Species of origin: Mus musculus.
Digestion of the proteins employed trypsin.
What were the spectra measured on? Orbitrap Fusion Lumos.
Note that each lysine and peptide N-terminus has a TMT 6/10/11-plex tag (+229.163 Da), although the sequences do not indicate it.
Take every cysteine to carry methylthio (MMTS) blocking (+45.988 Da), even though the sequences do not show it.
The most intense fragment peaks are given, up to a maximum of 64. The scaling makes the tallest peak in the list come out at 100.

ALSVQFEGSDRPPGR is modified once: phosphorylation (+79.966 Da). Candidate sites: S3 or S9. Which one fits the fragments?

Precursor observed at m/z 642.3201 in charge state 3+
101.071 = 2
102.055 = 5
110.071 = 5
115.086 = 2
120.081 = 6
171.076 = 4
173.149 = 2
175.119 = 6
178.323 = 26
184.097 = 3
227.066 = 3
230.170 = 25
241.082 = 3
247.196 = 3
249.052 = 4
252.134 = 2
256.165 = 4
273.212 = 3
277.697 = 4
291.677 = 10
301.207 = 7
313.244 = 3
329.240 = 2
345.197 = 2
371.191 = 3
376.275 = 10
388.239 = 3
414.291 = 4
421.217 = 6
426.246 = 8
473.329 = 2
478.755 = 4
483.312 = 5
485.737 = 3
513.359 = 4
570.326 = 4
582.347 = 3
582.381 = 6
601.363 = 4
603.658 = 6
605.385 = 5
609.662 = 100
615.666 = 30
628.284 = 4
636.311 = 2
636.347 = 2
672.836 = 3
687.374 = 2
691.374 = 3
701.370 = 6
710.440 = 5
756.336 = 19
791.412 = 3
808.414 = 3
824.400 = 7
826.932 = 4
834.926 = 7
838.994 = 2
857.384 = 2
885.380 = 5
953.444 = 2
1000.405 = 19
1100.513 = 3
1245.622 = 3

Fits S3, not S9: y8^2 at 421.217, y12^2 at 672.836 and b5 at 808.414. S3 is the site: ALS[Phospho]VQFEGSDRPPGR.

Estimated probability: 0.99
Ions assigned: 175.119 is y1 | 426.246 is y4 | 582.347 is y5 | 291.677 is y5^2 | 421.217 is y8^2 | 485.737 is y9^2 | 672.836 is y12^2 | 756.336 is y13^2 | 301.207 is b1 | 414.291 is b2 | 808.414 is b5 | 824.400 is y8-NH3 | 953.444 is y9-NH3 | 1100.513 is y10-NH3 | 483.312 is b3-H3PO4 | 582.381 is b4-H3PO4 | 710.440 is b5-H3PO4 | 1245.622 is b10-H3PO4 | 701.370 is b11-H3PO4^2 | 826.932 is b14-H3PO4^2 | 273.212 is a1 | 609.662 is precursor-H3PO4^3 | 636.311 is precursor-H2O^3 | 252.134 is internal-PPG | 101.071 is immonium Q | 102.055 is immonium E | 120.081 is immonium F | 230.170 is intact tag